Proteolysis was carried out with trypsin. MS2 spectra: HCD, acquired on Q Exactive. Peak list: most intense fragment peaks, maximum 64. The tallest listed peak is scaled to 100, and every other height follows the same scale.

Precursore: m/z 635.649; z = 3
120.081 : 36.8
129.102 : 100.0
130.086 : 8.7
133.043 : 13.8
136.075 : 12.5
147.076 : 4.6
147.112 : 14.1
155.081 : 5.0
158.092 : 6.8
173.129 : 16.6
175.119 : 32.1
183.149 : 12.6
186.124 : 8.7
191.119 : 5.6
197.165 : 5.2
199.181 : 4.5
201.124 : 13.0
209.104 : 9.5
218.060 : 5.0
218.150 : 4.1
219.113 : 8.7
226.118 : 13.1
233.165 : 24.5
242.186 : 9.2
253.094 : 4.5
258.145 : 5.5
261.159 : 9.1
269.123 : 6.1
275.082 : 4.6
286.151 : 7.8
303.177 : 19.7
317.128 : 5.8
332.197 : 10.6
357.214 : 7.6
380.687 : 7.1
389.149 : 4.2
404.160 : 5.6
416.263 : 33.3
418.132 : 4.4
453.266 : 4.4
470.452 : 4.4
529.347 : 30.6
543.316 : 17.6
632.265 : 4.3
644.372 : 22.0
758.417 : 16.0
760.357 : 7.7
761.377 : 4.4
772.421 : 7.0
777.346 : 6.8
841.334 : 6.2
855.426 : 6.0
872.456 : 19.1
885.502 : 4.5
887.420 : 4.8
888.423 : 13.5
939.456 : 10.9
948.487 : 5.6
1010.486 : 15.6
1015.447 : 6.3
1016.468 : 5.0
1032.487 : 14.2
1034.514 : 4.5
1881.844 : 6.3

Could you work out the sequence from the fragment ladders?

Neutral precursor mass: 1903.925 Da, from m/z 635.649 at charge 3+.

y series, C-terminal residue first, counted from water plus a proton (19.018):
y1 175.119: +156.101 = R
y2 303.177: +128.058 = Q
y3 416.263: +113.086 = L/I
y4 529.347: +113.084 = L/I
y5 644.372: +115.025 = D
y6 758.417: +114.045 = N
y7 872.456: +114.039 = N
y8 1032.487: +160.031 = C(+57.02)
Difference between MH+ and the last y ion: 872.45 = a gap, not read here

Reading from the N-terminal end, the b series starts at a proton (1.007):
b2 242.186: +241.179 = possibly K + L/I (order not shown)
b3 357.214: +115.028 = D
b(n) 760.357: +403.143 = a gap, not read here

Joining the ladders at b 760.357 and y 1032.487: 113.10 = L/I

Partial sequence: <gap 241.179>D<gap 403.143>LC(cam)NNDLLQR. Mass does not tell L from I, so L stands for either.

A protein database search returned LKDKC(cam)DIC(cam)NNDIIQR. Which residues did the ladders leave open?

241.179 = LK (calculated 241.179)
403.143 = KC(cam)D (calculated 403.153)
Whole peptide: calculated 1903.924 Da, measured 1903.925.

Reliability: 98%
Ions assigned: C(cam) immonium 133.043, y1-NH3 158.092, y1 175.119, b2 242.186, y2-NH3 286.151, y2 303.177, b3 357.214, b6^2 380.687, internal-C(cam)DI 389.149, internal-DKC(cam) 404.160, y3 416.263, y4 529.347, y5 644.372, y6 758.417, b6 760.357, y7 872.456, y14-H2O^2 887.420, y8 1032.487